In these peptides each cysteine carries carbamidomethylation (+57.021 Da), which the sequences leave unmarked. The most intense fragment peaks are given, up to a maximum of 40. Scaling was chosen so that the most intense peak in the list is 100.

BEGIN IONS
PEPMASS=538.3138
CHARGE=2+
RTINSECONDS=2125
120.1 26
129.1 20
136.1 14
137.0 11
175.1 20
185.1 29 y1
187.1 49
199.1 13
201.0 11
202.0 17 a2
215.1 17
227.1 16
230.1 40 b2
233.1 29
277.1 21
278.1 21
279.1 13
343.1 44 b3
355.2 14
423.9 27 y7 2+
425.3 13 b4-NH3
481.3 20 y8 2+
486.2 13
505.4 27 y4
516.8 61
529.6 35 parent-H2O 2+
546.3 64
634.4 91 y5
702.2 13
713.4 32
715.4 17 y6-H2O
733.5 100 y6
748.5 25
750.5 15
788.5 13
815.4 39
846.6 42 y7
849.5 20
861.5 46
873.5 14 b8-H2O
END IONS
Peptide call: NDLVEALK[Label:13C(6)15N(2)]R[Label:13C(6)15N(4)]
Reliability: 99%
Lower-ranked matches: none close
Calculated monoisotopic mass: 1074.6152 Da | Share of listed intensity explained: 45% | Cleavages seen: 6 of 8 | From protein: F-actin-capping protein subunit beta (CAPZB, P47756) | Taxon: Homo sapiens | Precursor neutral mass: 1074.613 Da

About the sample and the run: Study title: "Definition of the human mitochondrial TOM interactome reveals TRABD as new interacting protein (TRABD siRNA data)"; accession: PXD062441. Source species: Homo sapiens. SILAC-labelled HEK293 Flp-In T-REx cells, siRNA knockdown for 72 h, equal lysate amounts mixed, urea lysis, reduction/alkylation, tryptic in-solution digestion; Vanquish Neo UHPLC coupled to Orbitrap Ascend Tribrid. The protease used was trypsin. Instrument = Orbitrap Ascend; fragmentation = HCD. Fragment tolerance: 0.5 m/z.